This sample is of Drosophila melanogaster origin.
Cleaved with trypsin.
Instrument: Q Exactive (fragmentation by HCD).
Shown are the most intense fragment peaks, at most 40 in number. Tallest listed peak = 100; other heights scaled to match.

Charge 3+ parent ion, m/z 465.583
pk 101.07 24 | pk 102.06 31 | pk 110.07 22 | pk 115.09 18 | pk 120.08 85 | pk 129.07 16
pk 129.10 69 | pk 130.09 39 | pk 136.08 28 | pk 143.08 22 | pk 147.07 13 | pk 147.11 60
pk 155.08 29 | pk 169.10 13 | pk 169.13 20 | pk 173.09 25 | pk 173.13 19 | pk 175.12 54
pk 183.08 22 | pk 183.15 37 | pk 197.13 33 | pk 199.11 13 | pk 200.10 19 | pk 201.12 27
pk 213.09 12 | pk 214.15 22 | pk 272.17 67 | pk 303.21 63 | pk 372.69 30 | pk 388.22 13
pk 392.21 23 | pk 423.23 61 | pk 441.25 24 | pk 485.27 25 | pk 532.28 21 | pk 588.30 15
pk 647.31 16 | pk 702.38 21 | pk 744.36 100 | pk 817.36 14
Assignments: a1 (101.07), y1 (175.12), a2 (214.15), y2 (303.21), y6++ (372.69), b4-H2O (423.23), b4 (441.25), y4 (532.28), y5 (647.31), y6 (744.36)
Top hit: QIAQPLPDNDKR (almost certain, 98%)
Chemical formula: C59H99N19O20; Theoretical neutral mass: 1393.7314 Da; Bond coverage: 6 of 11; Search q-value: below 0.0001; Neutral mass: 1393.727 Da; Residues the ladder does not order: Q1-Q4, P5-L6, N9-D10